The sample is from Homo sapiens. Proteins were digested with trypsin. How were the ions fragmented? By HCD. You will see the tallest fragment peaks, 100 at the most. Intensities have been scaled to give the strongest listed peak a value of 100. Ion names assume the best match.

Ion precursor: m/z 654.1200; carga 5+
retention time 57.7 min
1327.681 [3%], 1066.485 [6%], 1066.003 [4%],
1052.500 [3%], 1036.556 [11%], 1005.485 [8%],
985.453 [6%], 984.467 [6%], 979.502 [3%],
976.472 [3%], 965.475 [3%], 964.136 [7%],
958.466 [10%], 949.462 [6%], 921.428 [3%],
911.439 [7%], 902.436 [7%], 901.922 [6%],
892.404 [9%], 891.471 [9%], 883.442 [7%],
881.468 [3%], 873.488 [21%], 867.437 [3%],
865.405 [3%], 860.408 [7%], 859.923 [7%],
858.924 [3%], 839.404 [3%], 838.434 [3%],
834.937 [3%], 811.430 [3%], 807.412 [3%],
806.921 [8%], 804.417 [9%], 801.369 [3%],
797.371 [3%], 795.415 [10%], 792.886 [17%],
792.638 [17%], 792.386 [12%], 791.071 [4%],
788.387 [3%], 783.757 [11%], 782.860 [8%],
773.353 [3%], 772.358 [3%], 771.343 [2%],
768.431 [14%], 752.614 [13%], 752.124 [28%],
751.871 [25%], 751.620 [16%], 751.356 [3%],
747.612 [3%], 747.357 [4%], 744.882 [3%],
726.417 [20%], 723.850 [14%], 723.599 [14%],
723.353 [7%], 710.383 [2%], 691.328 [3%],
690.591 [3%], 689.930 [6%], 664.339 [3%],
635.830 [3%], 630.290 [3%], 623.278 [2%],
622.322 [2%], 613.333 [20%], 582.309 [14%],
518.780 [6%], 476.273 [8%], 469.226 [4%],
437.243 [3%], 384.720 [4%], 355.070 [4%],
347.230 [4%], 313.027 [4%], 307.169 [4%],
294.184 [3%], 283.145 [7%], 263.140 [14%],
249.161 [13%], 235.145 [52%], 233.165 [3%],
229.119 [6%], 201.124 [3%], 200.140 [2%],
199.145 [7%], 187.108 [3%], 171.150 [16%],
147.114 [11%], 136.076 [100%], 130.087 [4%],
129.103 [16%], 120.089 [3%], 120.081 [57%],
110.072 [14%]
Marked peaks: y1 at 147.114, y3 at 347.230, y4 at 476.273, y5 at 613.333, y5^2 at 307.169, y6 at 726.417, y7 at 873.488, y7^2 at 437.243, y8 at 1036.556, y8^2 at 518.780, y10^2 at 635.830, y11 at 1327.681, y11^2 at 664.339, y14^2 at 806.921, b2 at 263.140, y1-H2O at 129.103, y1-NH3 at 130.087, a2 at 235.145, int SL at 201.124, int LD at 229.119, immonium H at 110.072, immonium F at 120.081, immonium Y at 136.076
ID: VYLDEN[Deamidated]YKSQEHFTALGSFYFLHESLK
Confidence: low, 55%
Also possible: VYLDENYKSQ[Deamidated]EHFTALGSFYFLHESLK, very low, 30%
Localization is not certain.
Source protein: Inositol polyphosphate-5-phosphatase A (INPP5A, Q14642)
Position in protein: 89-115
Neutral mass: 3265.564 Da
Looks chimeric with: DRFTWEGLYNVLMYR/3 at m/z 654.99, with y3 at 469.226, y4 at 582.309, b7 at 892.404, b8 at 1005.485